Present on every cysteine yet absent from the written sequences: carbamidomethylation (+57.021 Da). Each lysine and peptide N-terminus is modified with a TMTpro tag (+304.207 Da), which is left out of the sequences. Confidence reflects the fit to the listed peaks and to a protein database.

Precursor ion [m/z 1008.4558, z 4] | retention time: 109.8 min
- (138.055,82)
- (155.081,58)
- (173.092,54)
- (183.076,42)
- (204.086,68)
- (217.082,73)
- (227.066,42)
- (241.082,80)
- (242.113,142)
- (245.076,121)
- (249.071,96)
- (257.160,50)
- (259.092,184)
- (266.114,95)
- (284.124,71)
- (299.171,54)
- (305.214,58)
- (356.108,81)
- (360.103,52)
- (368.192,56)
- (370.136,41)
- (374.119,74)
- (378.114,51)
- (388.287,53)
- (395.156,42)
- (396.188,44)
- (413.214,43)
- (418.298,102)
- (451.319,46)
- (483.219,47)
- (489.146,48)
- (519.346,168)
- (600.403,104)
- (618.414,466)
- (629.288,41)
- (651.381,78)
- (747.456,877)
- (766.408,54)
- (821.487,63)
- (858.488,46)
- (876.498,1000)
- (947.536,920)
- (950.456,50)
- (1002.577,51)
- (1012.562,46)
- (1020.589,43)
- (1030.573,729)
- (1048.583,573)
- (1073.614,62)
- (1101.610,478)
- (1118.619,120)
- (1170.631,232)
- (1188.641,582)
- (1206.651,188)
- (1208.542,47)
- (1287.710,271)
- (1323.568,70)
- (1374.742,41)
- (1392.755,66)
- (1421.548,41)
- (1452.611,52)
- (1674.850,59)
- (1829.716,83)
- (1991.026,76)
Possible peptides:
  LTVEEATASVSEGGGLQGIS[+79.9663]MKDSDEEDEEDD (0.45)
  LTVEEATASVSEGGGLQGISMKDS[+79.9663]DEEDEEDD (0.40)
The peaks do not settle the modification site.
Taxon: Rattus norvegicus
Precursor neutral mass: 4029.794 Da
What each peak is (first sequence): {"int(AT-H2O)": 155.081, "int(AT)": 173.092, "int(SE)": 217.082, "int(DE-H2O)": 227.066, "int(EE-H2O)": 241.082, "int(DE)": 245.076, "y2": 249.071, "int(EE)": 259.092, "int(GLQ)": 299.171, "whole tag": 305.214, "int(DEE-H2O)": 356.108, "y3-H2O": 360.103, "int(DEE)": 374.119, "y3": 378.114, "b1": 418.298, "y4-H2O": 489.146, "b2": 519.346, "b3-H2O": 600.403, "b3": 618.414, "b4": 747.456, "int(MKDS)": 766.408, "b5-H2O": 858.488, "b5": 876.498, "b6": 947.536, "a7": 1020.589, "b7-H2O": 1030.573, "b7": 1048.583, "b8-H2O": 1101.610, "b9-H2O": 1188.641, "b9": 1206.651, "b10-H2O": 1287.710, "b11-H2O": 1374.742, "b11": 1392.755, "b15-H2O": 1674.850, "y13-H3PO4": 1829.716, "b18": 1991.026}

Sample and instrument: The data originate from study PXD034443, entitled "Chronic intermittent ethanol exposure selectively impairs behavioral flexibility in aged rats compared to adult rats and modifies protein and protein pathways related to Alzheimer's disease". Material from Rattus norvegicus was analysed. Conditions of this sample: material: hippocampus; time: young adult (8 weeks old at start); extract: phosphopeptide enrichment; tmt mix: ethanol gavage and water gavage rats; fraction: 3. Digest: trypsin. For these measurements the instrument was Q Exactive HF.